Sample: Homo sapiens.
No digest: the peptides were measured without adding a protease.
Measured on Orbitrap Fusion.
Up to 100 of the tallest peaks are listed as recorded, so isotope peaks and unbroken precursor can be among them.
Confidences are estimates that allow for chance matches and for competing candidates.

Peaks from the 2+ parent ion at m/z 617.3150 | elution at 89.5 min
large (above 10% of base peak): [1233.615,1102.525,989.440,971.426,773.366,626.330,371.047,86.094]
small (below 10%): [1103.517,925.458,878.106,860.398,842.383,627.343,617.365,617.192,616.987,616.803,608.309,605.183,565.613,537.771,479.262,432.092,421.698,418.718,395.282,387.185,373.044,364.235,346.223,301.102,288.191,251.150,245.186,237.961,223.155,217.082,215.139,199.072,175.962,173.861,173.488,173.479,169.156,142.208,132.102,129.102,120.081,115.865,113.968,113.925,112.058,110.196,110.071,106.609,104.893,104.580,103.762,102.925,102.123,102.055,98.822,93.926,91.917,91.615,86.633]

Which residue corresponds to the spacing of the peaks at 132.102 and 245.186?
The separation is 113.084, consistent with leucine or isoleucine (L/I) at residue mass 113.084.

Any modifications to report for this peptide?
Yes, it carries oxidation on M6.

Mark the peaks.
132.102 y1 +L
245.186 y2 +I
251.150 b2 +HL
364.235 b3 +I
479.262 b4 +D
626.330 b5 +F
773.366 b6 +M(ox)
387.185 b6^2
860.398 b7 +S
989.440 b8 +E
1102.525 b9 +I
346.223 b3-H2O
842.383 b7-H2O
421.698 b7-H2O^2
971.426 b8-H2O
223.155 a2
608.309 parent-H2O^2
1233.615 parent
199.072 internal-SE-H2O
217.082 internal-SE
102.055 imm. E
110.071 imm. H
120.081 imm. F

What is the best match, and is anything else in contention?
HLIDFM(ox)SEIL
Chance of being right: 99%
Alternatives: none close

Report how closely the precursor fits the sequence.
The error is +3.5 ppm relative to the theoretical m/z of 617.3128.

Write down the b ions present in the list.
b2, b3, b4, b5, b6, b7, b8 and b9.

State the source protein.
Condensin complex subunit 2 (NCAPH, Q15003), residues 132 to 141.

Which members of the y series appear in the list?
y1 and y2.